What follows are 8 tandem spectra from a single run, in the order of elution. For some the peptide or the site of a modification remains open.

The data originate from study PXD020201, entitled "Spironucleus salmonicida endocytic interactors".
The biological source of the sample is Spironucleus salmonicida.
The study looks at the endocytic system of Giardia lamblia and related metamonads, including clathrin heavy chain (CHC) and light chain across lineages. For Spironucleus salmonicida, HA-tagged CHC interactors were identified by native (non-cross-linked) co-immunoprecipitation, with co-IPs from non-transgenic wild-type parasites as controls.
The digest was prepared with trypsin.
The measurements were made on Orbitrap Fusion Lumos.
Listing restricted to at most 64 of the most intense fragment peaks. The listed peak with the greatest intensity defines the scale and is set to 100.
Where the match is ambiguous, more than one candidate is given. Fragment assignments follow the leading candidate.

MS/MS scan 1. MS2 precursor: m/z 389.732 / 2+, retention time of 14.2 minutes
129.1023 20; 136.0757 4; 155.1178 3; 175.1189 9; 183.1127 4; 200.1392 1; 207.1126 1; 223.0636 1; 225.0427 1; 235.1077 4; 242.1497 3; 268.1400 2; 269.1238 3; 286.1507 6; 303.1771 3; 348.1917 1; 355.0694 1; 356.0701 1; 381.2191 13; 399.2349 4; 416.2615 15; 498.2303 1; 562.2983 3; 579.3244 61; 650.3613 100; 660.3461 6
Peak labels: no ion series assigned
Ranking: unidentified

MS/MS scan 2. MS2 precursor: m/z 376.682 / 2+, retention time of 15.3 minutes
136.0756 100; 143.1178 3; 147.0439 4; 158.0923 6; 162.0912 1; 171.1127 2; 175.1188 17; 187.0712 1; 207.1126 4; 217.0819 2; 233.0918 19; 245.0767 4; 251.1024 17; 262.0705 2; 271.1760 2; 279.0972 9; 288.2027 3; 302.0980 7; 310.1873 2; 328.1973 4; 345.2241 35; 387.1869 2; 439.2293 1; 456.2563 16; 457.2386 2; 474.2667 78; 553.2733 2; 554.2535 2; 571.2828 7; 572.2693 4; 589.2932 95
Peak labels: no ion series assigned
Ranking: unidentified

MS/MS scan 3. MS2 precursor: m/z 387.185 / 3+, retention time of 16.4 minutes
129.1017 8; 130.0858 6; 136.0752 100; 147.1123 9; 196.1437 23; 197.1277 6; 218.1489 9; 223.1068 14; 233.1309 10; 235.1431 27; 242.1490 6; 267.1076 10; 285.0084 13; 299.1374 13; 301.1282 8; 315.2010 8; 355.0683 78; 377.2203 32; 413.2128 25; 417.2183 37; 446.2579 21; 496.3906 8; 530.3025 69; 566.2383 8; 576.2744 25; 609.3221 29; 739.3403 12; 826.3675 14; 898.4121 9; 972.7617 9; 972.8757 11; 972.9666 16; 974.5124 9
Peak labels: y1 = 147.1123 | y3 = 413.2128 | y4 = 576.2744 | y5 = 739.3403 | y6 = 826.3675 | y1-H2O = 129.1017 | y1-NH3 = 130.0858 | a2 = 235.1431 | Imm-Y = 136.0752
Ranking:
* YVASYYHEK (0.95)

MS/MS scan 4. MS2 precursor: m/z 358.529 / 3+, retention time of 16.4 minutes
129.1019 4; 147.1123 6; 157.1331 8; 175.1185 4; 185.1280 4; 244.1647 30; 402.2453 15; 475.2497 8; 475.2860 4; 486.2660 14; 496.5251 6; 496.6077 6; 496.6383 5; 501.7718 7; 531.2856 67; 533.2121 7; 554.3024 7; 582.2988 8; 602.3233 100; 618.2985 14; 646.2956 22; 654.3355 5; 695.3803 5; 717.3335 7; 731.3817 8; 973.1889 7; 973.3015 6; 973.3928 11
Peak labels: y1 = 147.1123 | y2 = 244.1647 | y8++ = 501.7718 | b2 = 185.1280 | b6 = 717.3335 | y1-H2O = 129.1019 | a2 = 157.1331
Ranking:
* ALRDM[Oxidation]NLPK (0.75)

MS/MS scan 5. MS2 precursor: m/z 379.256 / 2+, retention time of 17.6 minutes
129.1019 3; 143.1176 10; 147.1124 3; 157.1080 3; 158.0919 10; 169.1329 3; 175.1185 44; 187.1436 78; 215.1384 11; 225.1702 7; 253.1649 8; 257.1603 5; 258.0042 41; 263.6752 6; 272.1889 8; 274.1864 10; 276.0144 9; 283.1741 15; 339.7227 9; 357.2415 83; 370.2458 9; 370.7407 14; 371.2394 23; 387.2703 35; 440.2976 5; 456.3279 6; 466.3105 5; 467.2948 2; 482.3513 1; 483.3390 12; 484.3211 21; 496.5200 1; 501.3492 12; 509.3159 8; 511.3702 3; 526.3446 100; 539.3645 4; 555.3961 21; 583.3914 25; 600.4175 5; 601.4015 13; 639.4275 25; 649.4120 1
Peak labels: no ion series assigned
Ranking: unidentified

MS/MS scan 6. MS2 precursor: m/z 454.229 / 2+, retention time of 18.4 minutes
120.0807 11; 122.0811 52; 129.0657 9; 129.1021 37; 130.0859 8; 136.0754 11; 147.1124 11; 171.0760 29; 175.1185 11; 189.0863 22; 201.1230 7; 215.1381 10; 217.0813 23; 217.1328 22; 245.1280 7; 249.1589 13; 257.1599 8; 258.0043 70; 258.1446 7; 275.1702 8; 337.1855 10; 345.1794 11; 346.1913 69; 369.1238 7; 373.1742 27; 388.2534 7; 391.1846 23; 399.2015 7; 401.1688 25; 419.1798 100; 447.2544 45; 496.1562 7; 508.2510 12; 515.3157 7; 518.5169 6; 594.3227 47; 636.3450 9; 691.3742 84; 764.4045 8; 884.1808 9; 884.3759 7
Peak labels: y1 = 147.1124 | y2 = 275.1702 | y4 = 447.2544 | y5 = 594.3227 | y6 = 691.3742 | y6++ = 346.1913 | b2 = 217.0813 | y1-H2O = 129.1021 | y1-NH3 = 130.0859 | y2-H2O = 257.1599 | y2-NH3 = 258.1446 | y6-H2O++ = 337.1855 | a2 = 189.0863 | Imm-F = 120.0807
Ranking:
* TDPFTAQK (0.90)

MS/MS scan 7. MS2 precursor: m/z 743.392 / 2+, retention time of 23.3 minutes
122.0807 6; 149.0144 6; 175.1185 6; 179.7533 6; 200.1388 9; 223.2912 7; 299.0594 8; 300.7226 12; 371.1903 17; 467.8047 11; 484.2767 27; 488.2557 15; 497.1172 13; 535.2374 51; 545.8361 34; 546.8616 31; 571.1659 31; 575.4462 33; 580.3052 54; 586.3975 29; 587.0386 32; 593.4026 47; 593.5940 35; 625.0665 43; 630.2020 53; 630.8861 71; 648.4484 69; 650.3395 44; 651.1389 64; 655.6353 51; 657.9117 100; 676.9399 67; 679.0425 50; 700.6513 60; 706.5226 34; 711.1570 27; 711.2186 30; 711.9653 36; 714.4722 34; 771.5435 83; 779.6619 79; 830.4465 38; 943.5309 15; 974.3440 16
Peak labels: y1 = 175.1185 | y4 = 488.2557 | y7 = 830.4465 | y8 = 943.5309 | a2 = 200.1388
Ranking:
* NLNNSLTQLGQQR (0.80)

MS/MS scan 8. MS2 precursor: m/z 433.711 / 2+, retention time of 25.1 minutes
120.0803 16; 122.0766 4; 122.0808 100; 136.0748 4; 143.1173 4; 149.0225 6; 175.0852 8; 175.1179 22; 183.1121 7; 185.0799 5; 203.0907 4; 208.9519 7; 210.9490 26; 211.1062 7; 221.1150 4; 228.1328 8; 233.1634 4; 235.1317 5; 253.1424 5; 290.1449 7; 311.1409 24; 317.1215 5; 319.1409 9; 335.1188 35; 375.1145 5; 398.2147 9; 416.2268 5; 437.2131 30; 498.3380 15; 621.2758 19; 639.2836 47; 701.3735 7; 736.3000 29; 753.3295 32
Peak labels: no ion series assigned
Ranking: none found